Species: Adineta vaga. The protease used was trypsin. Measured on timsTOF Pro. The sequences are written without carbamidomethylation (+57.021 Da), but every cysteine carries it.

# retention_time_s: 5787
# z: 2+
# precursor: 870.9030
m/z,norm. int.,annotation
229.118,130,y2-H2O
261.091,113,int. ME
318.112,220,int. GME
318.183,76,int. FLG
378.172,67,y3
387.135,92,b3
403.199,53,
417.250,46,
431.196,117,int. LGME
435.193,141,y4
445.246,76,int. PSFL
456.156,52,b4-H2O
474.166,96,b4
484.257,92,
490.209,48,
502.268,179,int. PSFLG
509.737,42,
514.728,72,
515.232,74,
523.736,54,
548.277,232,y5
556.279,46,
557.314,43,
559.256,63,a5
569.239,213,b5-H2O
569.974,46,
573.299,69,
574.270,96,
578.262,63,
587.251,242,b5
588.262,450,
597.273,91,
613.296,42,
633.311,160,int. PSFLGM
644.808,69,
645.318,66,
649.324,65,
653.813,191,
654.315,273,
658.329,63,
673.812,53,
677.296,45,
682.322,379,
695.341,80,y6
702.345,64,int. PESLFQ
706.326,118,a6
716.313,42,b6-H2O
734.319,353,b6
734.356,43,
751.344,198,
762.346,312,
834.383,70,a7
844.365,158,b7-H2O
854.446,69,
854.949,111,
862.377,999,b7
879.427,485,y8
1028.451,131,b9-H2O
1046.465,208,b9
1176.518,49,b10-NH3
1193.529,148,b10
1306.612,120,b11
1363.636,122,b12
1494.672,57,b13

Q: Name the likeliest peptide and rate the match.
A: CPESLFQPSFLGMEV
Assignment confidence: secure

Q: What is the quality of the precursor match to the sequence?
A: Theory gives m/z 870.9022; the error is then +0.9 ppm.

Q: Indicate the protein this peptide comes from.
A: NAD(P)(+)--arginine ADP-ribosyltransferase (XAT740_LOCUS30237, A0A815FLP6, Adineta ricciae), residues 25 to 39 (other genes whose proteins hold it: 12).

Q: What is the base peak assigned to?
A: Ion: b7. m/z: 862.377. Corresponds to the first 7 residues (CPESLFQ), charge 1+.

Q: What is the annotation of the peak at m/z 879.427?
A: What appears at m/z 879.427 is y8, namely the last 8 residues (PSFLGMEV), charge 1+.